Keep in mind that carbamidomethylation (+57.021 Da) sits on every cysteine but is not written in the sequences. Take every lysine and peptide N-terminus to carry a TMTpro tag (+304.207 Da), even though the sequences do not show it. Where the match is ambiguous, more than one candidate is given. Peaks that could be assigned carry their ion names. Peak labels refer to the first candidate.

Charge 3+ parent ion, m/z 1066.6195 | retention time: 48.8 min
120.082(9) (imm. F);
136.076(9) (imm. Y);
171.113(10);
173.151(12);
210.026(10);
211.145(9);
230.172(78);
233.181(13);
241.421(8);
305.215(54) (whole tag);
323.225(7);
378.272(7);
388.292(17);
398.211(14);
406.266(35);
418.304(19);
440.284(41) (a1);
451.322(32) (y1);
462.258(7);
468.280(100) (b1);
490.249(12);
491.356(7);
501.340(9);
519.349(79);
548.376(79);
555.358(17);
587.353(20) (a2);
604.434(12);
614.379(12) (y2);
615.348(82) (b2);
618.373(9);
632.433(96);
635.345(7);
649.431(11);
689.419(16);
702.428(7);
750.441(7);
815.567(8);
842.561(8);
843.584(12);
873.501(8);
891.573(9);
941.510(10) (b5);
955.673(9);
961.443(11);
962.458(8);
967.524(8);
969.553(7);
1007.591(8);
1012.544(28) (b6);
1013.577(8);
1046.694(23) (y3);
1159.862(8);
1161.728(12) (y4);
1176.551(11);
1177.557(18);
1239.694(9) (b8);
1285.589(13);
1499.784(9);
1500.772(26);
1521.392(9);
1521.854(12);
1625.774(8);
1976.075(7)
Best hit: YFPTQALNFAFKDKYK
Match confidence: 90%
Chemical formula: C129[13C]28H237N25[15N]8O36 | Calculated mass: 3196.8431 Da | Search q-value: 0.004 | Measured neutral mass: 3196.837 Da | Residues the ladder does not order: P3-Q5, L7-N8, F9-K12

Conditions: Species sampled: Mus musculus. Proteolysis: trypsin. Acquisition was done on Orbitrap Fusion Lumos.